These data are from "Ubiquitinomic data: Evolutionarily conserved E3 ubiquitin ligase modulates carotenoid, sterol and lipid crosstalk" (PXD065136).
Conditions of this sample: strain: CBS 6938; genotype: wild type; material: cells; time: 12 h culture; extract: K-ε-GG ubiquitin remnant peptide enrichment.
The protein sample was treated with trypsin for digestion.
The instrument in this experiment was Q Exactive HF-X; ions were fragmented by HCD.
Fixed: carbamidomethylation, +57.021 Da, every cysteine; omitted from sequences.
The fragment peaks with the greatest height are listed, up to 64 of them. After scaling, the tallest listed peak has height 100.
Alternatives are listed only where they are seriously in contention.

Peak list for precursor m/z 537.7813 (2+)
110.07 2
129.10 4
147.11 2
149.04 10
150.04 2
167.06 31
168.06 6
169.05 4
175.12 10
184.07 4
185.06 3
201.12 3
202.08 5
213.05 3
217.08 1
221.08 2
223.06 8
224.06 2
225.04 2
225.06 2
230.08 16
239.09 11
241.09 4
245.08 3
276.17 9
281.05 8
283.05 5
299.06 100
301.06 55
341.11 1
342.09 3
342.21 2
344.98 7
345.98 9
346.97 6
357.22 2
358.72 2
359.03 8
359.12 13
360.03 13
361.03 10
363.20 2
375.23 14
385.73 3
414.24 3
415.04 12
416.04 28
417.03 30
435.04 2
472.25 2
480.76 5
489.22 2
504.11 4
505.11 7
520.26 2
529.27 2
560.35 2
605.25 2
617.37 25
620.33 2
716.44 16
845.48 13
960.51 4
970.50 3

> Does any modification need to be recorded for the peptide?
Yes, it is modified: a diglycine remnant of ubiquitin on K5.

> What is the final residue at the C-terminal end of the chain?
R, that is, arginine.

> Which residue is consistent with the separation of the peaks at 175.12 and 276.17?
Gap of 101.05 observed, consistent with residue mass 101.05 for threonine (T).

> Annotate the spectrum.
617.37 [y4], 716.44 [y5], 230.08 [b2], 375.23 [y3], 359.12 [b3], 845.48 [y6], 175.12 [y1], 276.17 [y2], 202.08 [a2], 480.76 [y7²⁺], 960.51 [y7], 342.09 [b3-NH3], 414.24 [y6-H2O²⁺], 213.05 [b2-NH3], 472.25 [y7-NH3²⁺], 529.27 [precursor-NH3²⁺], 358.72 [y5²⁺], 341.11 [b3-H2O]

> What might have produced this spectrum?
NDEVK[+114.0429]VTR
Estimated confidence: very high

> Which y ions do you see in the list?
y1, y2, y3, y4, y5, y6 and y7.

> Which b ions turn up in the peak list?
b2 and b3.

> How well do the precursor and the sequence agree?
The mass error is +1.4 ppm, as the calculated m/z is 537.7805.